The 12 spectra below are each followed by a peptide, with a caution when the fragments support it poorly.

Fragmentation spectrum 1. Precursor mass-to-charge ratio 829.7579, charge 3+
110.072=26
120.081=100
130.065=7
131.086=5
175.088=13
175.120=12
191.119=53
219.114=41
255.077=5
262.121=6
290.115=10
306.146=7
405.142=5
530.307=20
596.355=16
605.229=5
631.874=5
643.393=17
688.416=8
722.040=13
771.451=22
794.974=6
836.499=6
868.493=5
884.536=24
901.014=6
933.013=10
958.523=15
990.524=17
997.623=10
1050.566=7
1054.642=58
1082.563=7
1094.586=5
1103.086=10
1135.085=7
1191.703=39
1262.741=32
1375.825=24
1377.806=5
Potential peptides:
1. FASW(+31.99)DEMNVLAHGLLQLGQGLR - low
2. FASWDEM(+31.99)NVLAHGLLQLGQGLR - very low
The fragments leave the site open.
Fragment ions, assuming the first: 175.120: y1 | 530.307: y5 | 643.393: y6 | 771.451: y7 | 884.536: y8 | 997.623: y9 | 1054.642: y10 | 1191.703: y11 | 596.355: y11²⁺ | 1262.741: y12 | 631.874: y12²⁺ | 1375.825: y13 | 688.416: y13²⁺ | 794.974: y15²⁺ | 1135.085: y20²⁺ | 219.114: b2 | 306.146: b3 | 1082.563: y19-H2O²⁺ | 191.119: a2 | 110.072: immonium H | 120.081: immonium F

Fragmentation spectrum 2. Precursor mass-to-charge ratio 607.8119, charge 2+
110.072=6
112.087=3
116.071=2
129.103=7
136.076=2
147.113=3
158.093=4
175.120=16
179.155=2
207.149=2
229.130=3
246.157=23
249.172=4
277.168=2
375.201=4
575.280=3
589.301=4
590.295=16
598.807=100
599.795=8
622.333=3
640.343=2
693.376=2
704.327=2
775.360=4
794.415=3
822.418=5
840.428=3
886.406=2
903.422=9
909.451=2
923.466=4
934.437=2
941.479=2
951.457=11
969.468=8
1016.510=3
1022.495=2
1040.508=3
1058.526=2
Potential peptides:
1. (+42.01)-RLQAEAEEAR - high
Bond coverage: 8 of 9
Fragment ions: 175.120: y1 | 246.157: y2 | 375.201: y3 | 575.280: y5 | 704.327: y6 | 775.360: y7 | 903.422: y8 | 1016.510: y9 | 640.343: b5 | 840.428: b7 | 969.468: b8 | 1040.508: b9 | 158.093: y1-NH3 | 229.130: y2-NH3 | 886.406: y8-NH3 | 622.333: b5-H2O | 693.376: b6-H2O | 822.418: b7-H2O | 951.457: b8-H2O | 1022.495: b9-H2O | 941.479: a8 | 598.807: parent-H2O²⁺ | 112.087: immonium R-NH3

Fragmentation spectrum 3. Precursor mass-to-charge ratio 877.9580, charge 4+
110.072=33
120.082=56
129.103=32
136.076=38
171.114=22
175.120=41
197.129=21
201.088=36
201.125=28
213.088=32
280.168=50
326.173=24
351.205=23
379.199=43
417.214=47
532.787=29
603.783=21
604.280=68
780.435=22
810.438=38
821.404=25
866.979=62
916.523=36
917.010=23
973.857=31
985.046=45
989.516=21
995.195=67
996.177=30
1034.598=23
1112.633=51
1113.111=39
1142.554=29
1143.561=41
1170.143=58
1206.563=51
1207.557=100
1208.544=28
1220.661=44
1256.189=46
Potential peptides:
1. EPVAEPDIM(+15.99)ATN(+0.98)GVVHVITNVLQPPANRPQER - moderate
2. EPVAEP(+15.99)DIMATN(+0.98)GVVHVITNVLQPPANRPQER - very low
The fragments leave the site open.
Fragment ions, assuming the first: 175.120: y1 | 532.787: y9²⁺ | 810.438: y14²⁺ | 866.979: y15²⁺ | 916.523: y16²⁺ | 985.046: y17²⁺ | 1112.633: y20²⁺ | 1170.143: y21²⁺ | 780.435: y21³⁺ | 1220.661: y22²⁺ | 1256.189: y23²⁺ | 995.195: y27³⁺ | 326.173: b3 | 379.199: b4-H2O | 171.114: int VA | 197.129: int PV | 201.088: int AE | 213.088: int PD | 110.072: immonium H

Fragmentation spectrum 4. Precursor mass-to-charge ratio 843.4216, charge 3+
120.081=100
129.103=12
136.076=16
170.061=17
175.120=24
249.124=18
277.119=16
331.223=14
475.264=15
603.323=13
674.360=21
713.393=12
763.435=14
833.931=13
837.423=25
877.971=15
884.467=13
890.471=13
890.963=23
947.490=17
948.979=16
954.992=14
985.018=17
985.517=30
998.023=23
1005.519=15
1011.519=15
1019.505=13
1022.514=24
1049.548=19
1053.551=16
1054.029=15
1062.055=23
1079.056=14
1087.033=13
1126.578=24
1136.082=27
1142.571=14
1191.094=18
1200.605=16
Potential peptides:
1. FETNKETVVRYLFQTGSSHER - very low
2. FQ(+0.98)PTTSTGIAEKSTLRDSTTEEK - very low
Fragment ions, assuming the first: 175.120: y1 | 890.471: y15²⁺ | 954.992: y16²⁺ | 1126.578: y19²⁺ | 1191.094: y20²⁺ | 277.119: b2 | 948.979: b16-NH3²⁺ | 249.124: a2 | 837.423: parent-H2O³⁺ | 120.081: immonium F | 136.076: immonium Y

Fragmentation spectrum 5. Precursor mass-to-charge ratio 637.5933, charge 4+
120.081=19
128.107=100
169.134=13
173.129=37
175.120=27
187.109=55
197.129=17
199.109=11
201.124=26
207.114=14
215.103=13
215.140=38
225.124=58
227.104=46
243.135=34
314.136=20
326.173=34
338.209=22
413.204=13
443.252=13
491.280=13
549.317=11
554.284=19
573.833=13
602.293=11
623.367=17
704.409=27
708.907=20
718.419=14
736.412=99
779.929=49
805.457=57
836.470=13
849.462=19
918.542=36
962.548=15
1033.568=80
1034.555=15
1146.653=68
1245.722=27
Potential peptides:
1. DVSLGGC(+57.02)SLNKPPFLMLLK(+57.02)GSTR - very low
Fragment ions: 175.120: y1 | 718.419: y6 | 962.548: y8 | 708.907: y12²⁺ | 215.103: b2 | 187.109: a2 | 120.081: immonium F

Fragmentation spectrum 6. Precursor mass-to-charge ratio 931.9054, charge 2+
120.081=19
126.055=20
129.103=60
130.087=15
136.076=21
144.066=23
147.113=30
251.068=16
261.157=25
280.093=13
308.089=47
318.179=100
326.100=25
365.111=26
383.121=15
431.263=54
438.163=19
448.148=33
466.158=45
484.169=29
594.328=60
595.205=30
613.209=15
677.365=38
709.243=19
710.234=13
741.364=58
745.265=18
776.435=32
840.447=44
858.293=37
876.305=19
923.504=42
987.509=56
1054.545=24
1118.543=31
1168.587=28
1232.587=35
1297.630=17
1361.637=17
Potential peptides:
1. (+43.01)-ENGGTENMFVM(+15.99)YLGNK - moderate
Fragment ions: 147.113: y1 | 261.157: y2 | 318.179: y3 | 431.263: y4 | 594.328: y5 | 741.364: y6 | 987.509: y8 | 1118.543: y9 | 1232.587: y10 | 1361.637: y11 | 129.103: y1-H2O | 130.087: y1-NH3 | 677.365: y6-CH4SO | 776.435: y7-CH4SO | 923.504: y8-CH4SO | 1054.545: y9-CH4SO | 1168.587: y10-CH4SO | 1297.630: y11-CH4SO | 120.081: immonium F | 136.076: immonium Y

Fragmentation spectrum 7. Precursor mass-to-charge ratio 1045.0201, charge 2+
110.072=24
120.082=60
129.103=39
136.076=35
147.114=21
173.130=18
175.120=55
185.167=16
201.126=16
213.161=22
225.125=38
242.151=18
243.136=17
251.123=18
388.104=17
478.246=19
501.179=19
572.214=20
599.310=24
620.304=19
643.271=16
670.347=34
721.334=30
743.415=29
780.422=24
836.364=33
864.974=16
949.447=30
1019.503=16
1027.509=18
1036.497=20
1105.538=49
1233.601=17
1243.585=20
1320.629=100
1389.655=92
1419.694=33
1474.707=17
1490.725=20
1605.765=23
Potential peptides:
1. (+42.01)-LSLQDAVSQGVIDQDMATR - moderate
Fragment ions: 175.120: y1 | 478.246: y4 | 721.334: y6 | 836.364: y7 | 949.447: y8 | 1105.538: y10 | 1233.601: y11 | 1320.629: y12 | 1419.694: y13 | 1490.725: y14 | 1605.765: y15 | 243.136: b2 | 599.310: b5 | 670.347: b6 | 225.125: b2-H2O | 1036.497: parent-NH3²⁺ | 173.130: int SL-CO | 185.167: int VI-CO | 201.126: int SL | 213.161: int VI | 242.151: int LQ

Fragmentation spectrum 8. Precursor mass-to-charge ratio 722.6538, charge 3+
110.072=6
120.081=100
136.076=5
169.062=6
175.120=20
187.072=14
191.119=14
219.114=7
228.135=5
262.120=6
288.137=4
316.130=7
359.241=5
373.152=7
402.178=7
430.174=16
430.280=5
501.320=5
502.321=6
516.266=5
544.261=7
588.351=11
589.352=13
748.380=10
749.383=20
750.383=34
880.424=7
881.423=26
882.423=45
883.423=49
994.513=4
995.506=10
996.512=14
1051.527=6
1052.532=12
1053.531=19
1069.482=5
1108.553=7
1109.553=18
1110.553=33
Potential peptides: no reliable match

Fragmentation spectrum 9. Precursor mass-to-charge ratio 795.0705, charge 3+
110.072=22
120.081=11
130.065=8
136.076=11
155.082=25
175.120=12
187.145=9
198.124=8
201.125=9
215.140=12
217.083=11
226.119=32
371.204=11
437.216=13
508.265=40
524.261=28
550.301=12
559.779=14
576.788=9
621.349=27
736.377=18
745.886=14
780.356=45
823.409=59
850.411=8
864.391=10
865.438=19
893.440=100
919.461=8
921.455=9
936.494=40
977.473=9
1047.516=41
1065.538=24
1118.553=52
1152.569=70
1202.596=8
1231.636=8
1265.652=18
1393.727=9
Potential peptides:
1. AVEHLDDLPGALSELSDLHAH(+15.99)K - moderate
2. AVEHLDDLPGALSELSDLH(+15.99)AHK - very low
The fragments leave the site open.
Fragment ions, assuming the first: 371.204: y3 | 508.265: y4 | 621.349: y5 | 736.377: y6 | 823.409: y7 | 936.494: y8 | 1065.538: y9 | 1152.569: y10 | 576.788: y10²⁺ | 1265.652: y11 | 745.886: y14²⁺ | 437.216: b4 | 550.301: b5 | 780.356: b7 | 893.440: b8 | 1047.516: b10 | 524.261: b10²⁺ | 1118.553: b11 | 559.779: b11²⁺ | 1231.636: b12 | 919.461: y8-NH3 | 155.082: int PG | 201.125: int LS | 217.083: int SE | 226.119: int PGA | 110.072: immonium H

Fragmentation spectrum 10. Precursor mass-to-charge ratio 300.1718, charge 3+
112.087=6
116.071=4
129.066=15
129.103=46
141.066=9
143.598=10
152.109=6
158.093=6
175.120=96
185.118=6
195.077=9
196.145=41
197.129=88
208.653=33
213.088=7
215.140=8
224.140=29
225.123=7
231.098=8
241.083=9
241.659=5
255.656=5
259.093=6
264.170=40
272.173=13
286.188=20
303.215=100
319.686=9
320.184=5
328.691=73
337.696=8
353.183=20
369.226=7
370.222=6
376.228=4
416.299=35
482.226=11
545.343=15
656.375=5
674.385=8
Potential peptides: none found

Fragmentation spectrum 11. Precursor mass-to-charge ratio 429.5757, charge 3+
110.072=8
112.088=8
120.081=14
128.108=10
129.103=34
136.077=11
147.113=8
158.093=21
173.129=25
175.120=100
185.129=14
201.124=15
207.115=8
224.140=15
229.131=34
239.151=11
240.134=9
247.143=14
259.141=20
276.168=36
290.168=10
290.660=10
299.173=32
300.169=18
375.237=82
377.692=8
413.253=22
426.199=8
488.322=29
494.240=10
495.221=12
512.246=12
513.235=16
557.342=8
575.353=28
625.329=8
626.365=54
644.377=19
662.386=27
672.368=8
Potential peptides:
1. QKADS(-18.01)LSSLVTR - moderate
2. QKAD(-18.01)SLSSLVTR - very low
The fragments leave the site open.
Fragment ions, assuming the first: 175.120: y1 | 276.168: y2 | 375.237: y3 | 488.322: y4 | 575.353: y5 | 662.386: y6 | 512.246: b5 | 625.329: b6 | 158.093: y1-NH3 | 259.141: y2-NH3 | 557.342: y5-H2O | 644.377: y6-H2O | 239.151: b2-H2O | 240.134: b2-NH3 | 426.199: b4-NH3 | 494.240: b5-H2O | 495.221: b5-NH3 | 173.129: int LS-CO | 201.124: int LS | 112.088: immonium R-NH3

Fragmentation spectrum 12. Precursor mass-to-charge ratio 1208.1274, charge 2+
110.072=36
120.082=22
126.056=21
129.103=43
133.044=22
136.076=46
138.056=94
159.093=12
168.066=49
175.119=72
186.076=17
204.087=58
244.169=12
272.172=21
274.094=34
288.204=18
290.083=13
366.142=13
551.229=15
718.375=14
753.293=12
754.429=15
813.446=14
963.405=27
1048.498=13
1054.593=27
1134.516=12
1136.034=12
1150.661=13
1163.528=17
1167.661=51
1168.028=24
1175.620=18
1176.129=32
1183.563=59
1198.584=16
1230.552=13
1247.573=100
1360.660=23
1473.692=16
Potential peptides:
1. KIESINQQLLPLGNISDNM(+15.99)DR as its M+1 isotope - high
Bond coverage: 6 of 20
Fragment ions: 175.119: y1 | 551.229: y4 | 753.293: y6 | 1247.573: y11 | 1360.660: y12 | 813.446: b7 | 1054.593: b9 | 1167.661: b10 | 1230.552: y11-NH3 | 1150.661: b10-NH3 | 1175.620: parent-CH4SO²⁺ | 1176.129: parent-CH4SO²⁺ iso1

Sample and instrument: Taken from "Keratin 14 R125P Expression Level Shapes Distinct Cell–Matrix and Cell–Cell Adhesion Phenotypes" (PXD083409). Sample: Homo sapiens. Digestion was done with trypsin. Spectra were acquired on Q Exactive HF.